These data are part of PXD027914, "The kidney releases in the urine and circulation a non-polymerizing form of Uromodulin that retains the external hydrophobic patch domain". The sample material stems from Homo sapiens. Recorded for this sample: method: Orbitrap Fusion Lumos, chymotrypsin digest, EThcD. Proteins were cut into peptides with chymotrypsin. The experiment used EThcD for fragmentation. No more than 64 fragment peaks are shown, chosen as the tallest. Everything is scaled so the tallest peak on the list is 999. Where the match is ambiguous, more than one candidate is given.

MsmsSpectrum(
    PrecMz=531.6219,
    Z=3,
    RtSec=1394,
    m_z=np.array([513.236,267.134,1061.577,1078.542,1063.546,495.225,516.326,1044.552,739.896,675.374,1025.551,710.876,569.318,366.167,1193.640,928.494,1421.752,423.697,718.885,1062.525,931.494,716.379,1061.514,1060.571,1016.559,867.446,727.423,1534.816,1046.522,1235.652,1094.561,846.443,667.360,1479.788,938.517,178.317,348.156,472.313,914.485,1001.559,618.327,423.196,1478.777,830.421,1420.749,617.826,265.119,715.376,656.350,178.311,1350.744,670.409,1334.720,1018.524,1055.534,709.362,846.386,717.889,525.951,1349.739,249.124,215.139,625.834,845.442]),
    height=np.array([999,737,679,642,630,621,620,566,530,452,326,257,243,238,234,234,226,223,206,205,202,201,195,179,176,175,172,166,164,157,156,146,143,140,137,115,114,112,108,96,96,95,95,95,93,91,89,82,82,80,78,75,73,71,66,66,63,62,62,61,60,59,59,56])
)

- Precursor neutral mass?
  1591.844 Da, which is the difference m/z − 1.00728 multiplied by 3.

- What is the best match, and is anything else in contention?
  VGSVRNPNPSAPREL
Probability: 0.99

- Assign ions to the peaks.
  y10 = 1094.56; y11²⁺ = 625.83; y12 = 1349.74; y12²⁺ = 675.37; y13²⁺ = 718.89; z5 = 569.32; z6 = 656.35; z8 = 867.45; z10 = 1078.54; z11²⁺ = 617.83; z12²⁺ = 667.36; z13 = 1420.75; z13²⁺ = 710.88; c5 = 516.33; c7 = 727.42; c9 = 938.52; c10 = 1025.55; c12 = 1193.64; c14 = 1478.78; c14²⁺ = 739.90; z11+H = 1235.65; z12+H = 1334.72; z13+H = 1421.75; p-NH3³⁺ = 525.95; int(NPNP) = 423.20; z11²⁺ M+1 = 618.33; y12 M+1 = 1350.74; c14 M+1 = 1479.79

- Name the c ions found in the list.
  c5, c7, c9, c10, c12 and c14.

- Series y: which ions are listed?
  y10, y11, y12 and y13.